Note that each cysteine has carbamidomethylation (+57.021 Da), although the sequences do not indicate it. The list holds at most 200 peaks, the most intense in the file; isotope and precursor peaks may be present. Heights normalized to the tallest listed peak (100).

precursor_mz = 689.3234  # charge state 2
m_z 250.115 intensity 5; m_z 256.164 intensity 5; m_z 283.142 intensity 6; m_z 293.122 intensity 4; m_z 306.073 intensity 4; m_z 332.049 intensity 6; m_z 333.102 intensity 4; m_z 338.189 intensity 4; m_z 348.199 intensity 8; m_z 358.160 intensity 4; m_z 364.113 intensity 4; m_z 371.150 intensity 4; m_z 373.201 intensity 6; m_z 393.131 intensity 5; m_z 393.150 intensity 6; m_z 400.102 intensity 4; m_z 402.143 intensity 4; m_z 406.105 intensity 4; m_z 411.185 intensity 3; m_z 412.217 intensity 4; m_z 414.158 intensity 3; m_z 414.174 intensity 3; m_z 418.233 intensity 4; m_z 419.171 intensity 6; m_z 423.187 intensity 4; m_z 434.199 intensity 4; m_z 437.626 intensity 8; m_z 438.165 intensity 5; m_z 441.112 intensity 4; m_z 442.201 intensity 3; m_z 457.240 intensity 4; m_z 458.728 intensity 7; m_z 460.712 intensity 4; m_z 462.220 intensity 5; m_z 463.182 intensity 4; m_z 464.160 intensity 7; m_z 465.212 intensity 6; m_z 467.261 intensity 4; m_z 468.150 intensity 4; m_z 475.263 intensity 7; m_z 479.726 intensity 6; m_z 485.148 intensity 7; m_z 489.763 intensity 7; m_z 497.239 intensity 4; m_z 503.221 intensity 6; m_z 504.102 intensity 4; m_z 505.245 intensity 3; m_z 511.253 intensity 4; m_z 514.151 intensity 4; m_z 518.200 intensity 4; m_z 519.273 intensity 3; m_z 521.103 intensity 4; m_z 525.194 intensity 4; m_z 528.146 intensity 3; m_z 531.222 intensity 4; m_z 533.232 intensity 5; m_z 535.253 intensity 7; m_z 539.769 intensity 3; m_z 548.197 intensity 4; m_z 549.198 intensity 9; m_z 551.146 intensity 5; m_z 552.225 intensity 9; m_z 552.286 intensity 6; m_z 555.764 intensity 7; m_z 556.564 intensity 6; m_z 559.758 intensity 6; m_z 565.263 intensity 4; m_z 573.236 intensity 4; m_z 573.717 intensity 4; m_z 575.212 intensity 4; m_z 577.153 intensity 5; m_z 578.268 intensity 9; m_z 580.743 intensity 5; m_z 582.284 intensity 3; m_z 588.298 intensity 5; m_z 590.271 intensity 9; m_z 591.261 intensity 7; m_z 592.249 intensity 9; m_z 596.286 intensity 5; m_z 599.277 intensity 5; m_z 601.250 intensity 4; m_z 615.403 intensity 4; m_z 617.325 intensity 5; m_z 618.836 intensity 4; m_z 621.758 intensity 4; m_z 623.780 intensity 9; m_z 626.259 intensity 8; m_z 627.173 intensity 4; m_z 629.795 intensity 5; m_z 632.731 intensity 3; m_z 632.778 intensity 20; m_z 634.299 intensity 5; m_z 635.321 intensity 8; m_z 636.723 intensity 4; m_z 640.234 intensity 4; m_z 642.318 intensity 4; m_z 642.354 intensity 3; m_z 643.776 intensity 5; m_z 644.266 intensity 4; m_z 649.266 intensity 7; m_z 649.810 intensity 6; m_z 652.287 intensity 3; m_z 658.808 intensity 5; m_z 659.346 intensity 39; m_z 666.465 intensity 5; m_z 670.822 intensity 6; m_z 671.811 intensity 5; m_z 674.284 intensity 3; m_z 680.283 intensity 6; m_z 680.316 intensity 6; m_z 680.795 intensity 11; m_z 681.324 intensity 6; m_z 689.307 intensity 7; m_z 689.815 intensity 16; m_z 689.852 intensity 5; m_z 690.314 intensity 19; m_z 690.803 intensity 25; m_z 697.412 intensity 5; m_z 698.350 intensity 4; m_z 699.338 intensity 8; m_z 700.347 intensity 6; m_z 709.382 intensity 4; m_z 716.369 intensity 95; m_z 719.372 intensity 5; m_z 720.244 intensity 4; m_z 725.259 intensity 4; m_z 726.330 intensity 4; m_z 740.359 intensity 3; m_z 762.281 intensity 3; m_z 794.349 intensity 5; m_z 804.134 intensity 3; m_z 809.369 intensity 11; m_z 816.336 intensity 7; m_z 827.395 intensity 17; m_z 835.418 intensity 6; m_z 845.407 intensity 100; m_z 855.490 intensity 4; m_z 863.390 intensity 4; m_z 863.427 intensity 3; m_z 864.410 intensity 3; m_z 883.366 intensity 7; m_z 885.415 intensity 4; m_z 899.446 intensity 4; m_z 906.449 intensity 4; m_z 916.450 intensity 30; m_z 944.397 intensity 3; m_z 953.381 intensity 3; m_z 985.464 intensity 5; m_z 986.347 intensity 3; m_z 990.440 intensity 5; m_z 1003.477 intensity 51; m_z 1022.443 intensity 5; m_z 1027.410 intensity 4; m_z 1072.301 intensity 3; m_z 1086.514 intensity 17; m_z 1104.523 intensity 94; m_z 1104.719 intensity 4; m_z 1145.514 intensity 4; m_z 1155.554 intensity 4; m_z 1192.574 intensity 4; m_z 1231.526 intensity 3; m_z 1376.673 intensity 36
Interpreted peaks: y4 at 418.233 | y5 +G at 475.263 | y7 +PS at 659.346 | y8 +G at 716.369 | y9 +E at 845.407 | y10 +A at 916.450 | y10++ at 458.728 | y11 +S at 1003.477 | y12 +T at 1104.523 | y13++ +C at 632.778 | b5 at 533.232 | y7-NH3 at 642.318 | y8-H2O at 698.350 | y8-NH3 at 699.338 | y9-H2O at 827.395 | y11-H2O at 985.464 | y12-H2O at 1086.514 | y13-H2O++ at 623.780 | b6-H2O at 644.266 | a5 at 505.245 | p-H2O++ at 680.316 | y8-NH3 13C at 700.347
Possible peptides:
#1 LCTSAEGPSGAATR | 99%
Chemical formula: C54H92N18O22S; Matched intensity: 41%; Bond coverage: 9 of 13; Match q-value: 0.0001; Order not fixed by the main ion series: P8-S9, A11-R14

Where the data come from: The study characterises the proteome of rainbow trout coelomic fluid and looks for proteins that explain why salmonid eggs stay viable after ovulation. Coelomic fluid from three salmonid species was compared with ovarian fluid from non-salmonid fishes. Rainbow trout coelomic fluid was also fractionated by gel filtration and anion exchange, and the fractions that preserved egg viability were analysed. The sample was digested using trypsin. Data acquired on timsTOF Pro.